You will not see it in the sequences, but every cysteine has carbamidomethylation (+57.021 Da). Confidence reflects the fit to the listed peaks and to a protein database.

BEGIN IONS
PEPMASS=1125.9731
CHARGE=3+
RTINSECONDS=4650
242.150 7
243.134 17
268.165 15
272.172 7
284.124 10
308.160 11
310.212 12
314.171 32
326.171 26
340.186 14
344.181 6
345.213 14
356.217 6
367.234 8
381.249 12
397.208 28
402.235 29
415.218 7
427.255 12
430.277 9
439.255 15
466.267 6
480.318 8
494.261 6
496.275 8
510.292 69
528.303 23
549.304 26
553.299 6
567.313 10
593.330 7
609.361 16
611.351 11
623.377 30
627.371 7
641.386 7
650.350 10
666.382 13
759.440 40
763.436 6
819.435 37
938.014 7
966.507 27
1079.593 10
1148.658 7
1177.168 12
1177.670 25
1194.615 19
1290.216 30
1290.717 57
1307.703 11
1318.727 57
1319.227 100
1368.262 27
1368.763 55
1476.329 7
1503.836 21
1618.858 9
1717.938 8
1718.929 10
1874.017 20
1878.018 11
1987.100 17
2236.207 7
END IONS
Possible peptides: {"AIELTIVGPEGPLVIGVVDAFREAGLPIFGPTK": "near certain, 99%"}
PTMs: none | Calculated mass: 3374.8854 Da | Explained intensity: 76% | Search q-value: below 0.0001 | Protein's organism: Aliivibrio salmonicida | Neutral mass: 3374.897 Da | Residues whose order the peaks leave open: A1-E3, P9-E10, P12-V14, G16-V17, A20-L26, P27-I28, P31-K33
Matched peaks: 242.150 -> int. AGL, 243.134 -> int. IE, 268.165 -> int. GPL, 284.124 -> int. GPE, 310.212 -> int. PLV, 314.171 -> b3, 326.171 -> int. ELT-H2O, 344.181 -> int. ELT, 345.213 -> y3, 356.217 -> int. IEL, 367.234 -> int. IVGP, 381.249 -> int. GLPI, 397.208 -> int. EGPL, 402.235 -> y4, 427.255 -> b4, 480.318 -> int. PLVIG, 494.261 -> int. PEGPL, 510.292 -> b5-H2O, 528.303 -> b5, 549.304 -> y5, 593.330 -> int. PEGPLV, 623.377 -> b6-H2O, 641.386 -> b6, 759.440 -> y7, 1148.658 -> y22++, 1177.168 -> y23++, 1177.670 -> y23++ iso1, 1290.216 -> y25++, 1290.717 -> y25++ iso1, 1318.727 -> y26++, 1319.227 -> y26++ iso1, 1368.262 -> y27++, 1368.763 -> y27++ iso1, 1503.836 -> y14, 1618.858 -> y15, 1717.938 -> y16, 1718.929 -> y16 iso1, 1874.017 -> y18, 1987.100 -> y19
Probably co-isolated: IAPIFYNTM(ox)EDSGALPIELNVQDMNMGDVIDIFPYEGVVR, 4+, precursor 1126.30. Ions: 430.277 -> y4, 819.435 -> b7, 966.507 -> y8, 1079.593 -> y9, 1194.615 -> y10, 1307.703 -> y11

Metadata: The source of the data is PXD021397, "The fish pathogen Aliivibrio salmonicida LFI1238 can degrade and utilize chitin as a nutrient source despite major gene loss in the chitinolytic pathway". In terms of species, the sample is from Aliivibrio salmonicida LFI1238. Cultures in minimal medium with 1% beta-chitin harvested at mid-exponential phase; supernatant, pellet and chitin-bound fractions; BugBuster lysis, TCA precipitation, short SDS-gel cleanup, in-gel trypsin digestion, C18 ZipTip; label-free LC-MS/MS on Q Exactive. The sample: strain: LFI1238; medium: minimal medium with 1% beta-chitin as sole carbon source; time: mid-exponential phase. The protease used was trypsin. Instrument: Q Exactive (fragmentation by HCD).